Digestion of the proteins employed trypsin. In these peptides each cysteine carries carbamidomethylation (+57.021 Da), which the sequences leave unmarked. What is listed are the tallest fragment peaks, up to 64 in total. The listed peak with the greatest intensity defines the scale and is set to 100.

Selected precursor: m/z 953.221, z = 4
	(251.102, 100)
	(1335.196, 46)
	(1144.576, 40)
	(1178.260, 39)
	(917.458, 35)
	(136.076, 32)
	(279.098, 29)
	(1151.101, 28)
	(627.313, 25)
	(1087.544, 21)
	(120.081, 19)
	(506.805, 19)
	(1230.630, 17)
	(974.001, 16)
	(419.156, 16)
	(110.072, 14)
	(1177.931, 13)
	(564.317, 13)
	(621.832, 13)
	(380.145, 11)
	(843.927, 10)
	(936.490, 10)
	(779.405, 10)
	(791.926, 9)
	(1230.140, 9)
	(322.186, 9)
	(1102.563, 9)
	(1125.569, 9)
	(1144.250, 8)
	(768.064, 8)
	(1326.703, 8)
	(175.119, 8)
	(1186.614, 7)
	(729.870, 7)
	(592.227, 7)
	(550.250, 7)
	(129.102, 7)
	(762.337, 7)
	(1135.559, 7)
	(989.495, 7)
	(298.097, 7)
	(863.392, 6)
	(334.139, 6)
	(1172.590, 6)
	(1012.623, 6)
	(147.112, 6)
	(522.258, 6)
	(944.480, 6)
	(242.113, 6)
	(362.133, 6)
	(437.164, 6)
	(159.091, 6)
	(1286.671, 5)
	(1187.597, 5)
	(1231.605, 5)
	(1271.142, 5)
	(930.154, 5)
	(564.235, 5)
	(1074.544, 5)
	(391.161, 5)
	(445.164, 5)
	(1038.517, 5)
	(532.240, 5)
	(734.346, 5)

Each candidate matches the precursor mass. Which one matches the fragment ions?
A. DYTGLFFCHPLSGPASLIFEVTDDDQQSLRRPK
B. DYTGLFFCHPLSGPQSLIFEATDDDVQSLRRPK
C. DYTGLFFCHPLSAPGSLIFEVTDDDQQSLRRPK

Option C.

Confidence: near certain
Interpreted peaks:
immonium H 110.072
immonium F 120.081
y(1)-H2O 129.102
immonium Y 136.076
y(1) 147.112
int(PGS) 242.113
a(2) 251.102
b(2) 279.098
int(CH) 298.097
b(3)-H2O 362.133
b(3) 380.145
b(4)-H2O 419.156
b(4) 437.164
int(FCH) 445.164
y(8)++ 506.805
a(5) 522.258
b(5)-H2O 532.240
b(5) 550.250
y(9)++ 564.317
y(10)++ 621.832
y(12)++ 729.870
y(13)++ 779.405
y(14)++ 843.927
y(15)++ 917.458
y(16)++ 974.001
y(26)+++ 989.495
y(27)+++ 1038.517
y(28)+++ 1087.544
y(19)++ 1102.563
y(30)+++ 1144.250
y(20)++ 1151.101
y(31)+++ 1177.931
y(31)+++ isotope 1178.260
y(21)++ 1186.614
y(22)++ 1230.140
y(23)++ 1286.671
y(24)++ 1335.196